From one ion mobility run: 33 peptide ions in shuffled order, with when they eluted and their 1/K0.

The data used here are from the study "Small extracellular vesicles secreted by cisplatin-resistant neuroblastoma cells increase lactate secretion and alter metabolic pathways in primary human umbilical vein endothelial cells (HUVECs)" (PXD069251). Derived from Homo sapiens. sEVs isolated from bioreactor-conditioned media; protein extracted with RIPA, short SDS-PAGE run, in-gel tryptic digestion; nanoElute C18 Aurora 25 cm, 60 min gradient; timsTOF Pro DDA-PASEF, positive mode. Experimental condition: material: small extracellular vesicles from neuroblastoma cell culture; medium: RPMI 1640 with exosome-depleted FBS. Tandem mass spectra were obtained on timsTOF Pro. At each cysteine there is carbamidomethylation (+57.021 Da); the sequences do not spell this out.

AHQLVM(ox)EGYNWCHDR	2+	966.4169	18.2	1.149
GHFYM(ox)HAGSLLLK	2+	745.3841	21.0	1.027
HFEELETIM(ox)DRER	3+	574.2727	20.9	0.856
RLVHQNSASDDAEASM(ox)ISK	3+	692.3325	10.6	0.876
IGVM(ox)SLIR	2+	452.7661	28.3	0.801
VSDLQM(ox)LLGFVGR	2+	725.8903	52.0	0.975
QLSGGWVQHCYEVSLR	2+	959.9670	31.4	1.135
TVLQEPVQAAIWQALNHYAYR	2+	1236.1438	53.0	1.377
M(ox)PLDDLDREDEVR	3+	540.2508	23.3	0.829
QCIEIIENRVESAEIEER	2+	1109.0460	32.2	1.262
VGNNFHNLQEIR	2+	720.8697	19.8	0.990
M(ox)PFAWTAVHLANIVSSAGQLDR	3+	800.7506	50.7	1.053
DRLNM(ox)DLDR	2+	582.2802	12.4	0.876
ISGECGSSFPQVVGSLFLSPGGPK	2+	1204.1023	53.2	1.222
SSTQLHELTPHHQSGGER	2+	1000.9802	9.6	1.121
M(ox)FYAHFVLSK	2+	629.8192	28.2	0.947
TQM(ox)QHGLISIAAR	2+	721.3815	19.8	0.995
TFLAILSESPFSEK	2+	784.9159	52.3	1.035
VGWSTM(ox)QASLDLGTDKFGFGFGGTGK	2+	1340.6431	45.7	1.332
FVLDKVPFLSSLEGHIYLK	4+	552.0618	52.3	0.860
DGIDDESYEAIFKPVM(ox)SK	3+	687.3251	38.3	0.945
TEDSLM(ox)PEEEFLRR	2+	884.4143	30.7	1.091
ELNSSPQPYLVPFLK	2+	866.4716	47.2	1.077
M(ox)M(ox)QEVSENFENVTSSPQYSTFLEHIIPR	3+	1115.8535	50.4	1.051
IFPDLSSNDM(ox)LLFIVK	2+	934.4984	54.8	1.167
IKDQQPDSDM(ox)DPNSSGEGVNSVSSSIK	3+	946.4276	19.3	0.955
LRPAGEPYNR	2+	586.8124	10.3	0.886
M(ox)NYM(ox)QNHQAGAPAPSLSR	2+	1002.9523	14.0	1.116
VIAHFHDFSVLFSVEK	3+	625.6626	40.7	0.858
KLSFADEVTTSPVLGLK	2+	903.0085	39.1	1.146
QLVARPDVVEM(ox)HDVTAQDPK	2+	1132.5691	20.5	1.175
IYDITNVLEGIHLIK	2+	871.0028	53.1	1.165
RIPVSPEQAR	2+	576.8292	12.3	0.880